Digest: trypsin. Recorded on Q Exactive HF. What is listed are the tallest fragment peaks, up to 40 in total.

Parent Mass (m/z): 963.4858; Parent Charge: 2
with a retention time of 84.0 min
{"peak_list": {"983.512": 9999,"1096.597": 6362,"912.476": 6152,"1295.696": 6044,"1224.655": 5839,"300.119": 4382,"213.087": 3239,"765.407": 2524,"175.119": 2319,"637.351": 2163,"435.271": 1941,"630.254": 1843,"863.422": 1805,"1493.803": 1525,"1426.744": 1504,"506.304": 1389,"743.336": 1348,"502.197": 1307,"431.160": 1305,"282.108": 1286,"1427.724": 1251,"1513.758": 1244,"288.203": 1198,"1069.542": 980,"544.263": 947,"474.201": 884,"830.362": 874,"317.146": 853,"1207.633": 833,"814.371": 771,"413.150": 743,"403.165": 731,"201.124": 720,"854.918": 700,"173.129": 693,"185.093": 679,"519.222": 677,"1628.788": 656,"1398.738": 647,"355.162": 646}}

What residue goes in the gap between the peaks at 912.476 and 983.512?
Between the peaks lies a gap of 71.036, matching alanine (A), for which the residue mass is 71.037.

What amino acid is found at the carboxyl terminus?
That is arginine (R).

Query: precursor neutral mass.
1924.957 Da; that is (m/z − 1.00728) times 2.

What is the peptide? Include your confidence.
LSPDSMAQLAFQMAFLR (99%)

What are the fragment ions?
y1 175.119
y2 288.203
y3 435.271
y4 506.304
y5 637.351
y6 765.407
y7 912.476
y8 983.512
y9 1096.597
y10 1224.655
y11 1295.696
y12 1426.744
y13 1513.758
y14 1628.788
y15 2+ 863.422
b2 201.124
b8 830.362
y10-NH3 1207.633
y15-NH3 2+ 854.918
a2 173.129
internal SP 185.093
internal PD 213.087
internal SPD-H2O 282.108
internal SPD 300.119
internal PDSM 431.160
internal PDSMA 502.197
internal PDSMAQ 630.254